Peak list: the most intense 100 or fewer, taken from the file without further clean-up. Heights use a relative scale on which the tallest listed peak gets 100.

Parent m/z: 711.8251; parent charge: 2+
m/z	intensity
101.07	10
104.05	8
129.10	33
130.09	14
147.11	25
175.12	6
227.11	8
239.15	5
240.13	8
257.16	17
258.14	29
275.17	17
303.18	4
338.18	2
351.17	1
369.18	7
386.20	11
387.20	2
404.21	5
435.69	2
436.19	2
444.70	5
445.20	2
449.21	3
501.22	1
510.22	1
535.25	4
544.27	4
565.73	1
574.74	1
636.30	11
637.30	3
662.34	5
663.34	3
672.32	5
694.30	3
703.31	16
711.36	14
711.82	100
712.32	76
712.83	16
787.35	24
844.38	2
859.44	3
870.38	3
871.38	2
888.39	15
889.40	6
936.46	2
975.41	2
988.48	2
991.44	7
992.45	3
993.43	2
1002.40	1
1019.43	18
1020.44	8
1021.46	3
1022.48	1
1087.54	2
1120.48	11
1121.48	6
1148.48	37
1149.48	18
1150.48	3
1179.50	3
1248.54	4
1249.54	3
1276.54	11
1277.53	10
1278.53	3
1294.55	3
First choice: SRWNQDTMEQK
Match probability: 99%
Alternative assignments: none
Mods: none
Calculated monoisotopic mass: 1421.6358 Da
Mass error: -0.1 ppm
Matched intensity: 89%
Backbone bonds with an ion: 9 of 10
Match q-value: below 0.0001
Neutral mass: 1421.636 Da
Residues whose order the peaks leave open: S1-R2
Annotated peaks: 711.82 (precursor^2+), 712.32 (precursor^2+ isotope), 1148.48 (b9), 129.10 (y1-H2O), 258.14 (y2-NH3), 147.11 (y1), 787.35 (b6), 1149.48 (b9 isotope), 1019.43 (b8), 257.16 (y2-H2O), 275.17 (y2), 712.83 (precursor^2+ 2nd isotope), 703.31 (precursor-NH3^2+), 888.39 (b7), 130.09 (y1-NH3), 1276.54 (b10), 1120.48 (a9), 636.30 (y5), 386.20 (y3-H2O), 101.07 (imm(Q)), 1277.53 (b10 isotope), 104.05 (imm(M)), 227.11 (b2-NH3), 1020.44 (b8 isotope), 991.44 (a8), 1121.48 (a9 isotope), 889.40 (b7 isotope), 672.32 (b5), 404.21 (y3), 444.70 (b7^2+), 1248.54 (a10), 535.25 (y4), 544.27 (b4), 1150.48 (b9 2nd isotope), 870.38 (b7-H2O), 992.45 (a8 isotope), 1278.53 (b10 2nd isotope), 1249.54 (a10 isotope), 1179.50 (y9), 637.30 (y5 isotope), 993.43 (y8), 436.19 (b7-NH3^2+), 445.20 (b7^2+ isotope), 871.38 (b7-H2O isotope), 975.41 (y8-H2O), 435.69 (b7-H2O^2+), 510.22 (b8^2+), 501.22 (b8-H2O^2+), 1002.40 (b8-NH3), 565.73 (b9-H2O^2+), 574.74 (b9^2+)

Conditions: The specimen is from Mus musculus. The proteins had been digested by trypsin. Acquisition details: instrument Q Exactive HF-X, fragmentation HCD.